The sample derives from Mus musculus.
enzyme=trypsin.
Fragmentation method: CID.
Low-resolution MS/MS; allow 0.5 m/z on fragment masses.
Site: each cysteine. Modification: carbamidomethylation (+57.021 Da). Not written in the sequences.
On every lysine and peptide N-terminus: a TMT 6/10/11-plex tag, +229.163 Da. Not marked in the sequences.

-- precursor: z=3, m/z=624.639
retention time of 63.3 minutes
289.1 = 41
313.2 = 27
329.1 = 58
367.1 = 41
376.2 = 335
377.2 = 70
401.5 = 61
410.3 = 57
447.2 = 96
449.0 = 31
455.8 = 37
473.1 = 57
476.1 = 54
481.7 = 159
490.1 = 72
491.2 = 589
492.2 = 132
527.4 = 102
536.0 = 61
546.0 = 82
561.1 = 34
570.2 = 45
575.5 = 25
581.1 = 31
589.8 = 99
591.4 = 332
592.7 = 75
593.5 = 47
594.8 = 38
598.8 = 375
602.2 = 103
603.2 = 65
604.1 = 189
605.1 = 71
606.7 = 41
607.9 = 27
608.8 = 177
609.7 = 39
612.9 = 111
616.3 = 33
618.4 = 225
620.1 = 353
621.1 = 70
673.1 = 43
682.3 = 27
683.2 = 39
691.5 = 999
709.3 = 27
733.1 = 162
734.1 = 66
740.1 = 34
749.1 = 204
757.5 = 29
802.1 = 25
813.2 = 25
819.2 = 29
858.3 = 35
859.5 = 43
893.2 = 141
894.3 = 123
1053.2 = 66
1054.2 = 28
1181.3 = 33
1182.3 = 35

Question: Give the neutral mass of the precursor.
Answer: Computed: 1870.895 Da. Method: (m/z − 1.00728) × 3.

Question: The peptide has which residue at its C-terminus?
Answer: K, lysine.

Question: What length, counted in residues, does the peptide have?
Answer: 11 residues.

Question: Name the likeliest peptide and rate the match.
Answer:
#1 VFQECCQAEDK (99%)

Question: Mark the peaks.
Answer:
y1 376.2
y2 491.2
y3 620.1
y5 819.2
y5++ 410.3
y6++ 490.1
y7++ 570.2
b1 329.1
b2 476.1
b3 604.1
b4 733.1
b5 893.2
b5++ 447.2
b6 1053.2
b6++ 527.4
b7 1181.3
b7++ 591.4
b10++ 749.1
y2-H2O 473.1
y3-H2O 602.2
y6-NH3++ or y6-H2O++ 481.7
b9++ or y4 691.5
y1 M+1 377.2
y2 M+1 492.2
b3 M+1 605.1
y3 M+1 621.1
b4 M+1 734.1
b6 M+1 1054.2

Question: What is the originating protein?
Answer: Albumin (ALB, P02769, Bos taurus), residues 187 to 197.

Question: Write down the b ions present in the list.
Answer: b1, b2, b3, b4, b5, b6, b7 and b10.

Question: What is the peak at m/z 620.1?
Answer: You are looking at y3 at m/z 620.1, which corresponds to the last 3 residues (EDK), charge 1+.

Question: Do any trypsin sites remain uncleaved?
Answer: No.